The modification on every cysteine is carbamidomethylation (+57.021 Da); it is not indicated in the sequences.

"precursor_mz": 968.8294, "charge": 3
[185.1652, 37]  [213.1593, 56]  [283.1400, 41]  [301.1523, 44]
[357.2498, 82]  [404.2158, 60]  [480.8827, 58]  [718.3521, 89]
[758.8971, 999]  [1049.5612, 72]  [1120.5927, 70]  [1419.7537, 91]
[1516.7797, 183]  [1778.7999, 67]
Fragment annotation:
mz,ion
185.1652,a(2)
213.1593,b(2)
283.1400,internal NPA
301.1523,internal VNS
357.2498,y(3)
718.3521,y(13)++
1049.5612,y(9)
1120.5927,y(10)
Interpretation: VILVNSNPATIMTDPAM(ox)ADATYIEPIK
ID confidence: 35%
Other possibilities: VILVNSNPATIM(ox)TDPAMADATYIEPIK [25%]
These differ only in where the modification sits.
Precursor neutral mass: 2903.466 Da

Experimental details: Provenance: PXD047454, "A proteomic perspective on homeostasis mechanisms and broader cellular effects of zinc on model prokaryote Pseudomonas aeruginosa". Source organism: Pseudomonas aeruginosa PAO1. Conditions of this sample: material: cells; medium: M9 minimal medium; time: 16 h (mid-log phase). The protease used was trypsin. Acquired on Q Exactive.